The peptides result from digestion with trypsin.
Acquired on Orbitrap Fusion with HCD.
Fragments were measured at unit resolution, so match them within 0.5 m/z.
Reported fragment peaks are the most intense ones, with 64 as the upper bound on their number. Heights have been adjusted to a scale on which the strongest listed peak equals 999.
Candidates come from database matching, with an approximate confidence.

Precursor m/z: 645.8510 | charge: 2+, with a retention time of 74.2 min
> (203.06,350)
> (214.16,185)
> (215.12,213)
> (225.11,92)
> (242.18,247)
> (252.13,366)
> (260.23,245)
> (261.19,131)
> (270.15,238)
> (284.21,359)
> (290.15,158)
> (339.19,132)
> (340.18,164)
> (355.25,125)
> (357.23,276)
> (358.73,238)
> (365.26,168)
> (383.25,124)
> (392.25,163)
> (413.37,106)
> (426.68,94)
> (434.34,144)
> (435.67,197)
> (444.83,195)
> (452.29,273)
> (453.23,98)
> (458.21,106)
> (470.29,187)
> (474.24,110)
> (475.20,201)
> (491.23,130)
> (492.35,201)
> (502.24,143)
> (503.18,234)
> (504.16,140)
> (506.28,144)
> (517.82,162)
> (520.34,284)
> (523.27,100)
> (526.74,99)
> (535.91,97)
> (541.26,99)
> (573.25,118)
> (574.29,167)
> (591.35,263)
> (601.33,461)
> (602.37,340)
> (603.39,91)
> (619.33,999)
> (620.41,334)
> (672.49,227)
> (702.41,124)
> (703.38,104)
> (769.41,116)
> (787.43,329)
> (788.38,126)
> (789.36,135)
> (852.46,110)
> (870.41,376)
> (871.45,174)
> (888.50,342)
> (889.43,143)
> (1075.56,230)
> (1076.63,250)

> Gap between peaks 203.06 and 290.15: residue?
The observed gap, 87.09, agrees with the residue mass of serine (S), 87.03.

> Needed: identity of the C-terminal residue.
L/I, that is, leucine or isoleucine.

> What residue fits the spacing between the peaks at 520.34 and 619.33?
That is a gap of 98.99, so it matches valine (V) (residue mass 99.07).

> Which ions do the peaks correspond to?
203.06: y_2 +AL | 290.15: y_3 +S | 672.49: y_7 | 242.18: b_2 +QL | 357.23: b_3 +D | 520.34: b_4 +Y | 619.33: b_5 +V | 787.43: b_7 +PA | 888.50: b_8 +T | 225.11: b_2-NH3 | 339.19: b_3-H2O | 340.18: b_3-NH3 | 502.24: b_4-H2O | 503.18: b_4-NH3 | 601.33: b_5-H2O | 769.41: b_7-H2O | 870.41: b_8-H2O | 214.16: a_2 | 492.35: a_4 | 591.35: a_5 | 620.41: b_5 iso1 | 788.38: b_7 iso1 | 889.43: b_8 iso1

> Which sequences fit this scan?
QLDYVPATISAL - 99%

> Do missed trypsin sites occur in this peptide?
It has none.

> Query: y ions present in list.
y2, y3 and y7.

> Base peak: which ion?
mz=619.33; ion=b_5; description=the first 5 residues (QLDYV), charge 1+

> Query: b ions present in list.
b2, b3, b4, b5, b7 and b8.